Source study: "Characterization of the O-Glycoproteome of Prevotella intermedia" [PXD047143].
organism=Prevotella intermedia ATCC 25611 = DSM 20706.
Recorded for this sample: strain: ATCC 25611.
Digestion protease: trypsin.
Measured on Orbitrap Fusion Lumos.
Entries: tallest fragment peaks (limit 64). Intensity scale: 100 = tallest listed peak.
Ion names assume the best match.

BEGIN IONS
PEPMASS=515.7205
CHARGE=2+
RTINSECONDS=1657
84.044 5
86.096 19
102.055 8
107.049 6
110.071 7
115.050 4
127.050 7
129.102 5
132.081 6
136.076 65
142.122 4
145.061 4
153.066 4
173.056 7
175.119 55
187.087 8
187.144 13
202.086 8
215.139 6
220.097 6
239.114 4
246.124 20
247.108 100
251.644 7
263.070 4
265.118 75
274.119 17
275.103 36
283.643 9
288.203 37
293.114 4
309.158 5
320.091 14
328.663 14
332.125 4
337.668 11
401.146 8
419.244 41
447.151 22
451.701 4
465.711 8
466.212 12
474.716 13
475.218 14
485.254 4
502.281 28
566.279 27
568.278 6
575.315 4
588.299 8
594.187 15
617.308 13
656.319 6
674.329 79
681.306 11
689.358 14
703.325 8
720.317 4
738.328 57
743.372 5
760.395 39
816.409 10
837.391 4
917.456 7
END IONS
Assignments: 175.119 [y1 +R], 288.203 [y2 +L], 419.244 [y3 +M], 566.279 [y4 +M(ox)], 283.643 [y4^2+], 681.306 [y5 +D], 738.328 [y6 +G], 293.114 [b2 +EY], 502.281 [y4-64], 251.644 [y4-64^2+], 617.308 [y5-64], 674.329 [y6-64], 720.317 [y6-18], 837.391 [y7-64], 275.103 [b2-18], 332.125 [b3-18], 447.151 [b4-18], 594.187 [b5-18], 102.055 [a1], 265.118 [a2], 145.061 [internal GD-28], 173.056 [internal GD], 263.070 [internal DM(ox)], 320.091 [internal GDM(ox)], 84.044 [immonium E-18], 86.096 [immonium L/I], 136.076 [immonium Y]
Peptide matches:
- EYGDM(ox)MLR - 0.99
Theoretical neutral mass: 1029.4260 Da
Share of listed intensity explained: 60%
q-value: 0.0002
Residues whose order the peaks leave open: E1-Y2
Another precursor seems to contribute: ITLDAPGTDK (2+, m/z 515.77): 215.139 [b2], 588.299 [y6], 703.325 [y7], 816.409 [y8], 917.456 [y9]